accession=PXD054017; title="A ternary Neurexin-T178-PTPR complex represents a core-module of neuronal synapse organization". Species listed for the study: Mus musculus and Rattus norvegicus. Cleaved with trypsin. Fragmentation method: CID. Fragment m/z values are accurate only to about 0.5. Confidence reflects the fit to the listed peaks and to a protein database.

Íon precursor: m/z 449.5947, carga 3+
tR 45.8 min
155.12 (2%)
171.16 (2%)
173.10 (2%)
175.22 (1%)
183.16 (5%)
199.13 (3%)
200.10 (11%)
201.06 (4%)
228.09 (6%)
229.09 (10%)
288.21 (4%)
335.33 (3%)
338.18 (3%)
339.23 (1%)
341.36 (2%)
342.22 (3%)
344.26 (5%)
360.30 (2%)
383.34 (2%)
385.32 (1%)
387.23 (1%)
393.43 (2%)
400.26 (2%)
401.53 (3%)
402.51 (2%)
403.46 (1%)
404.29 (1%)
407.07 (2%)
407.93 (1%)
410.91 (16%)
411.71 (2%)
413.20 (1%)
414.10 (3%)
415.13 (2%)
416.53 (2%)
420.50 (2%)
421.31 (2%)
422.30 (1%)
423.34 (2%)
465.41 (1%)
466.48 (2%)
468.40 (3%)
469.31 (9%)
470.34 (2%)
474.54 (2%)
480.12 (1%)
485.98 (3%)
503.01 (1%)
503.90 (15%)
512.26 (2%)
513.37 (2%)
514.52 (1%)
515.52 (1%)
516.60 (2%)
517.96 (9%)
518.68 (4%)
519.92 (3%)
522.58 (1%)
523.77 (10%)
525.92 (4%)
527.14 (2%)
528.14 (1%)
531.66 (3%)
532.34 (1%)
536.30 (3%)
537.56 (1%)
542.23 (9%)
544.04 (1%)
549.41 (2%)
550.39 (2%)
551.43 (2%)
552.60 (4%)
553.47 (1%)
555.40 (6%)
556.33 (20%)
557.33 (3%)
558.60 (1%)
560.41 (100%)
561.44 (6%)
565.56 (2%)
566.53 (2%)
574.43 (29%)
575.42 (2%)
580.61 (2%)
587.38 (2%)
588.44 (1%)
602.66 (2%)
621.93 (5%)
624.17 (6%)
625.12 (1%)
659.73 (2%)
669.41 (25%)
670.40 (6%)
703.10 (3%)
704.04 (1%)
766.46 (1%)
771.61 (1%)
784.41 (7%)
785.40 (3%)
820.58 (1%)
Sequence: NIIADPVTFKTK (confidence 0.99)
Mods: none
Chemical formula: C62H103N15O18
Monoisotopic mass: 1345.7606 Da
Cleavages seen: 4 of 11
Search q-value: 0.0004
Precursor neutral mass: 1345.762 Da
Labelled peaks: a2 (200.10), b2 (228.09), y7^2+ (410.91), y8^2+ (468.40), y9^2+ (503.90), y10^2+ (560.41)